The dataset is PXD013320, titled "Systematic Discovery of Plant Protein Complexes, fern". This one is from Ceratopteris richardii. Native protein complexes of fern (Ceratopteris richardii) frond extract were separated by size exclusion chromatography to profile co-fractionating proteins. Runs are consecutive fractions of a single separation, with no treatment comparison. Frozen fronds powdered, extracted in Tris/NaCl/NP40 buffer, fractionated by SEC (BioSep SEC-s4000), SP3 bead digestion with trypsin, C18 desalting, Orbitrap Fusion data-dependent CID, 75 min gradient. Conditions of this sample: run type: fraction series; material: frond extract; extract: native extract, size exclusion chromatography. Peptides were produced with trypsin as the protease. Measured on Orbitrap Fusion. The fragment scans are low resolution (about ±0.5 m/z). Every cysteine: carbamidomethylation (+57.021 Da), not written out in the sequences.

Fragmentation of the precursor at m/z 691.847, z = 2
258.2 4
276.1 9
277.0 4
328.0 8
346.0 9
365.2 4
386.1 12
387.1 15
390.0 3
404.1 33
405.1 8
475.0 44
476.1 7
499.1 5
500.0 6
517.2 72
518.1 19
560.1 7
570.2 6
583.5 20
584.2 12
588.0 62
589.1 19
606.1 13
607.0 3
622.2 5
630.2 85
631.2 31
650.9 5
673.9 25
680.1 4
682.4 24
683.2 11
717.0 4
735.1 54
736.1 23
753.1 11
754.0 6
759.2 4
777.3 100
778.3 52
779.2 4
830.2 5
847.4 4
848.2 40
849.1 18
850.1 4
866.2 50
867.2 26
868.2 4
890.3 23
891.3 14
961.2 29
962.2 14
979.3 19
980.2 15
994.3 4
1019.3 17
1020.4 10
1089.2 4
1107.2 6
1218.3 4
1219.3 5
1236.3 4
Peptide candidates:
1. ESM[Oxidation]ELFLLQEK (0.99)
PTMs: oxidation on M3 | Elemental formula: C61H99N13O21S | Monoisotopic mass: 1381.6799 Da | Backbone bonds with an ion: 8 of 10 | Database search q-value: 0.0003 | Order not fixed by the main ion series: E1-S2, E10-K11
Ion assignments: 276.1: y2 | 346.0: b3-H2O | 386.1: y3-H2O | 387.1: y3-NH3 | 404.1: y3 | 405.1: y3+i | 475.0: b4-H2O | 476.1: b4-H2O+i | 499.1: y4-H2O | 517.2: y4 | 518.1: y4+i | 584.2: y9^2 | 588.0: b5-H2O | 589.1: b5-H2O+i | 606.1: b5 | 607.0: b5+i | 630.2: y5 | 631.2: y5+i | 735.1: b6-H2O | 736.1: b6-H2O+i | 753.1: b6 | 754.0: b6+i | 759.2: y6-H2O | 777.3: y6 | 778.3: y6+i | 848.2: b7-H2O | 849.1: b7-H2O+i | 866.2: b7 | 867.2: b7+i | 890.3: y7 | 891.3: y7+i | 979.3: b8 | 980.2: b8+i | 1019.3: y8 | 1020.4: y8+i | 1218.3: b10-H2O